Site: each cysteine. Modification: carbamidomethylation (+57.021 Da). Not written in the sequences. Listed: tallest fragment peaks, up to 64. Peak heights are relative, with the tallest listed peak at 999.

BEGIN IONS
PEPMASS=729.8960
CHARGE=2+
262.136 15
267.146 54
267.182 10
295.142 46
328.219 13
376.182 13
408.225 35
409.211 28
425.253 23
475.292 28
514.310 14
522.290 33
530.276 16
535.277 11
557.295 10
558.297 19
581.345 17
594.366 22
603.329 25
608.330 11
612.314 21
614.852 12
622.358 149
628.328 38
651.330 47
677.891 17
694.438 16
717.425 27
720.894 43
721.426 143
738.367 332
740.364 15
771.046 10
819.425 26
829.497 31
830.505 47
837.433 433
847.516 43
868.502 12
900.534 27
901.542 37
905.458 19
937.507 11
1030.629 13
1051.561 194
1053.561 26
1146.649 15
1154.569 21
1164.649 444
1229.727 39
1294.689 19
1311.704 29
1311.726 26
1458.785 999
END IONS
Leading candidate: FFLK[+86.0368]VSELFDK (confidence 90%)
Elemental formula: C72H107N13O19 | Monoisotopic mass: 1457.7806 Da | Error: -2.2 ppm | Bond coverage: 9 of 10 | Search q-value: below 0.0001 | Precursor neutral mass: 1457.777 Da | Order not fixed by the main ion series: D10-K11
Peak annotations: 1458.785: parent+, 1164.649: y9+, 837.433: y7+, 738.367: y6+, 1051.561: y8+, 622.358: b4+, 721.426: b5+, 267.146: a2+, 651.330: y5+, 295.142: b2+, 720.894: parent-H2O++, 408.225: b3+, 522.290: y4+, 409.211: y3+, 475.292: int FLK[+86.0368], 1311.726: y10+, 819.425: y7-H2O+, 594.366: a4+, 1294.689: b10-H2O+, 262.136: y2+, 1146.649: y9-H2O+, 937.507: b7+

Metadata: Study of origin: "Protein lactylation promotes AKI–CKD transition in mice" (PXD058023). The sample was prepared from Mus musculus. Recorded for this sample: material: kidney. Digested with trypsin. Source instrument: timsTOF Pro. Processing: isotope clusters collapsed and converted to charge 1; other peaks left as measured.